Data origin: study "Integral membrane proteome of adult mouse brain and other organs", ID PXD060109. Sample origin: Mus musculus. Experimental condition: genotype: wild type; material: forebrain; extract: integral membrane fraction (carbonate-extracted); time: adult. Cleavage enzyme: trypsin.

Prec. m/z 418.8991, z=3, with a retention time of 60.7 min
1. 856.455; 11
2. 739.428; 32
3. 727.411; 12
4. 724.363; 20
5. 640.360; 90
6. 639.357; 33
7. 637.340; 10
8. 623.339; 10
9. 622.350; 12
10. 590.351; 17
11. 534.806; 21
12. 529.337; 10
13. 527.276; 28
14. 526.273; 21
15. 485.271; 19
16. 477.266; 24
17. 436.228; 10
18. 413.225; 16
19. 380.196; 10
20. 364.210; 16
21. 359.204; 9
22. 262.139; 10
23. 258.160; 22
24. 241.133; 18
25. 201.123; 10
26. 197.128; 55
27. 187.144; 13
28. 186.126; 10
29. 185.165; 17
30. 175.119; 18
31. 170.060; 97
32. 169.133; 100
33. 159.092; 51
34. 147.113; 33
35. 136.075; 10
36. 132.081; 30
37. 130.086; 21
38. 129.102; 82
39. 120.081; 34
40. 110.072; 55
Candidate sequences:
* WVLEHISKDK (99%)
Modified residues: none
Monoisotopic mass: 1253.6768 Da
Bond coverage: 8 of 9
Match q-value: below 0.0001
Protein: Nuclease EXOG, mitochondrial (Exog, Q8C163)
Taxon: Mus musculus
Precursor neutral mass: 1253.675 Da
Order not fixed by the main ion series: S7-K8
Fragment matches:
1. 856.455; 11 y7
2. 739.428; 32 unassigned
3. 727.411; 12 y6
4. 724.363; 20 unassigned
5. 640.360; 90 unassigned
6. 639.357; 33 unassigned
7. 637.340; 10 unassigned
8. 623.339; 10 unassigned
9. 622.350; 12 unassigned
10. 590.351; 17 y5
11. 534.806; 21 y9++
12. 529.337; 10 unassigned
13. 527.276; 28 unassigned
14. 526.273; 21 unassigned
15. 485.271; 19 y8++
16. 477.266; 24 y4
17. 436.228; 10 unassigned
18. 413.225; 16 precursor-NH3+++
19. 380.196; 10 int(LEH)
20. 364.210; 16 y6++
21. 359.204; 9 unassigned
22. 262.139; 10 y2
23. 258.160; 22 a2
24. 241.133; 18 unassigned
25. 201.123; 10 unassigned
26. 197.128; 55 unassigned
27. 187.144; 13 unassigned
28. 186.126; 10 unassigned
29. 185.165; 17 unassigned
30. 175.119; 18 unassigned
31. 170.060; 97 unassigned
32. 169.133; 100 unassigned
33. 159.092; 51 immonium W
34. 147.113; 33 y1
35. 136.075; 10 unassigned
36. 132.081; 30 unassigned
37. 130.086; 21 y1-NH3
38. 129.102; 82 y1-H2O
39. 120.081; 34 unassigned
40. 110.072; 55 immonium H